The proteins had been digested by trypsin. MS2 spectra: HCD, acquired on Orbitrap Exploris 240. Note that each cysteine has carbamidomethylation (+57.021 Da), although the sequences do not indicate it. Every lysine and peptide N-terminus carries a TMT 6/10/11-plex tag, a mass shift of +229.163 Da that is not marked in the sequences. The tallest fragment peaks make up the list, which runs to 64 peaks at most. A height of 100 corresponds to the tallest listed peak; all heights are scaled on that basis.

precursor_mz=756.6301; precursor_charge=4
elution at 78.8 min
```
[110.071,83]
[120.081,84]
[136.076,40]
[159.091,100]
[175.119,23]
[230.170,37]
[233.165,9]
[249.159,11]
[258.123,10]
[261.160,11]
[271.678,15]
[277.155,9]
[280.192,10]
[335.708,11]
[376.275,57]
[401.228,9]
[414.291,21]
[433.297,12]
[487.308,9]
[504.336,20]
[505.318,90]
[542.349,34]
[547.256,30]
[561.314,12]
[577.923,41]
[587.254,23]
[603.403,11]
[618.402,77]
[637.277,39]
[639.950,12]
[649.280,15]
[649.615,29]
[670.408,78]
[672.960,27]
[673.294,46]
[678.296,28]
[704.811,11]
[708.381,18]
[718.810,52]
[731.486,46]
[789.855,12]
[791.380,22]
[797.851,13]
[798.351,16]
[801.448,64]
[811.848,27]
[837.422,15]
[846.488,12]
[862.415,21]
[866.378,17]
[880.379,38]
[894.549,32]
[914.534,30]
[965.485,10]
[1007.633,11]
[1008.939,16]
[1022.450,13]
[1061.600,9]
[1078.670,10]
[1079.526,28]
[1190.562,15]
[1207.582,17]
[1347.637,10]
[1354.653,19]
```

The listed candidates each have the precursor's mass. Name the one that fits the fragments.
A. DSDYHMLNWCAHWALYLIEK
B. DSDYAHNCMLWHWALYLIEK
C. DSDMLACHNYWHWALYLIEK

DSDMLACHNYWHWALYLIEK, listed as C.

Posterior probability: 99%
Ions assigned: 376.275 y1, 505.318 y2, 618.402 y3, 731.486 y4, 894.549 y5, 1007.633 y6, 1078.670 y7, 547.256 b3, 678.296 b4, 791.380 b5, 862.415 b6, 1022.450 b7, 637.277 b9++, 718.810 b10++, 811.848 b11++, 880.379 b12++, 587.254 b12+++, 649.280 b13+++, 1008.939 b14++, 672.960 b14+++, 487.308 y2-H2O, 249.159 internal-LY-CO, 258.123 internal-WA, 277.155 internal-LY, 110.071 Imm-H, 136.076 Imm-Y, 159.091 Imm-W, 230.170 cleaved tag, 649.615 b13+++ isotope, 673.294 b14+++ isotope
Likely co-fragmented peptide: AIQQMLFQNQEFSWLR, 3+, precursor 756.73. Ions: 175.119 y1, 414.291 b2, 542.349 b3, 561.314 y4, 670.408 b4, 708.381 y5, 801.448 b5, 837.422 y6, 914.534 b6, 965.485 y7, 1061.600 b7, 1079.526 y8, 1207.582 y9, 1354.653 y10